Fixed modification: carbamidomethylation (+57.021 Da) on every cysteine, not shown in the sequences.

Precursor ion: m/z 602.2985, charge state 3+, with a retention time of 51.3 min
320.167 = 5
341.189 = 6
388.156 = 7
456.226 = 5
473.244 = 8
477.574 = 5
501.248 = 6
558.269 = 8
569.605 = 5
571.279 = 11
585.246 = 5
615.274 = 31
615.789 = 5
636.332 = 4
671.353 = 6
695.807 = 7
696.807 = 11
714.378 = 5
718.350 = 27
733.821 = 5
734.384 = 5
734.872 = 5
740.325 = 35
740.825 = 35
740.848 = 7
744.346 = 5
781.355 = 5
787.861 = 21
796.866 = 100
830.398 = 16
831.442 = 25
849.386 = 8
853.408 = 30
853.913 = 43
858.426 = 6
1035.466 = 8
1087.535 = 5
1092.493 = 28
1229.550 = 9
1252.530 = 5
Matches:
1. VLLSYHGWMFTEHGK, near certain
Modifications: none
Mass error: -1.7 ppm
Backbone bonds with an ion: 11 of 14
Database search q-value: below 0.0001
Organism: Homo sapiens
Order not shown by the fragments: T11-E12, H13-K15
Labelled peaks: y(3)+ 341.189; y(5)+ 571.279; y(10)++ 615.274; y(11)++ 696.807; y(6)+ 718.350; y(12)++ 740.325; y(12)++ iso1 740.825; y(13)-H2O++ 787.861; y(13)++ 796.866; y(7)+ 849.386; y(14)++ 853.408; y(14)++ iso1 853.913; y(8)+ 1035.466; b(9)+ 1087.535; y(9)+ 1092.493; y(10)+ 1229.550

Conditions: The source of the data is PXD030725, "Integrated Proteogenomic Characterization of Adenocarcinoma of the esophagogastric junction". The sample comes from Homo sapiens. Sample details: material: esophagogastric junction tissue. Digest: trypsin. The mass spectrometer was autoflex.